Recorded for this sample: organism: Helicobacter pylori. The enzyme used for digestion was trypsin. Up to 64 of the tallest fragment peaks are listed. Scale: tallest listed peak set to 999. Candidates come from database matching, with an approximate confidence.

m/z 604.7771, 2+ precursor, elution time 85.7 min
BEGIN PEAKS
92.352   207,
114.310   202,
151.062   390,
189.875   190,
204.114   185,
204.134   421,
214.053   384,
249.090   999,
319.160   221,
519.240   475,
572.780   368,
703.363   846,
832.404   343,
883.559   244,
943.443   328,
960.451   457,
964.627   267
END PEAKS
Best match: TM[Oxidation]QEAIEADGK 99%
Modifications: oxidation on M2
Mass error: +0.5 ppm
Matched intensity: 61%
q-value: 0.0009
Protein: Fumarate reductase cytochrome b subunit (frdC, O06912)
Location: 241-251
Species: Helicobacter pylori
Residues the ladder does not order: T1-M2, A5-I6, E7-A8, G10-K11
Explained peaks:
204.134	y2
249.090	b2
319.160	y3
519.240	y5
572.780	precursor-CH4SO^2+
703.363	y7
832.404	y8
943.443	y9-NH3